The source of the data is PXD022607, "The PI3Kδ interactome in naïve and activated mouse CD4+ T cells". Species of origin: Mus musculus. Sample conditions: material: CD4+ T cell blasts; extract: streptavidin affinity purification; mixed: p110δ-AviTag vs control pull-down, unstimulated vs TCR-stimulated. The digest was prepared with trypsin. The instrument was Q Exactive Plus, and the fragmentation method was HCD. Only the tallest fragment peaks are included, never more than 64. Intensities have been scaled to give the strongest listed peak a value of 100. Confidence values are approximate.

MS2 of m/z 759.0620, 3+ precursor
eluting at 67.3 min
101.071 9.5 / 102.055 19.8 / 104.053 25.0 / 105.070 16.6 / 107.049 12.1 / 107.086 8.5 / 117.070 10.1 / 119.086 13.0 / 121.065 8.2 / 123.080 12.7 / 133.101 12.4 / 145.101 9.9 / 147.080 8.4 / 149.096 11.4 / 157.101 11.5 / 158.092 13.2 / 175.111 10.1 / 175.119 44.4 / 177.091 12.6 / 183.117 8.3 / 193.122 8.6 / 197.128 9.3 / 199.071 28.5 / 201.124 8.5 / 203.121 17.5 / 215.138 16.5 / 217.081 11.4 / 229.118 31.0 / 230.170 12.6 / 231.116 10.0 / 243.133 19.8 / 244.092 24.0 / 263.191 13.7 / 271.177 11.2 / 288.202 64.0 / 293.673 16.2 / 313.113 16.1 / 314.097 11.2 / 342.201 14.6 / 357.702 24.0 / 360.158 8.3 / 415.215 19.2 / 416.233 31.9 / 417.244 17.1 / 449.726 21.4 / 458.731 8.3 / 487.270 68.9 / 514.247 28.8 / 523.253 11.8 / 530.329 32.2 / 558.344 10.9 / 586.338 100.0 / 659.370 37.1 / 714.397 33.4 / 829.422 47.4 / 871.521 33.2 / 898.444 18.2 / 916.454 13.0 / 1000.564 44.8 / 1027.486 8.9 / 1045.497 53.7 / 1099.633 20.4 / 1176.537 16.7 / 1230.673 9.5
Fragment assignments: y1 175.12 | y2 288.20 | y3 417.24 | y4 530.33 | y5 659.37 | y7 871.52 | y8 1000.56 | y9 1099.63 | y10 1230.67 | b2 416.23 | b3 487.27 | b4 586.34 | b5 714.40 | b6 829.42 | b7 916.45 | b8 1045.50 | b9 1176.54 | y1-NH3 158.09 | y2-NH3 271.18 | b7-H2O 898.44 | b8-H2O 1027.49 | a4 558.34 | int SE-H2O 199.07 | int VE-CO 201.12 | int MV-CO 203.12 | int EL-CO 215.14 | int SE 217.08 | int VE 229.12 | int MV 231.12 | int EL 243.13 | int QD 244.09 | int VEL 342.20 | int EMV 360.16 | immonium Q 101.07 | immonium E 102.06 | immonium M 104.05 | tag ion 230.17
Interpretation: (+229.16)-ADAVQDSEMVELVELEIR (confidence 99%)
Modifications: a TMT 6/10/11-plex tag on the N-terminus | Molecular formula: C94[13C]4H164N23[15N]O35S | Explained intensity: 74% | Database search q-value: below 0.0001 | Protein match: Elongation factor Tu, mitochondrial (Tufm, Q8BFR5) | Location: 183-200 | Species: Mus musculus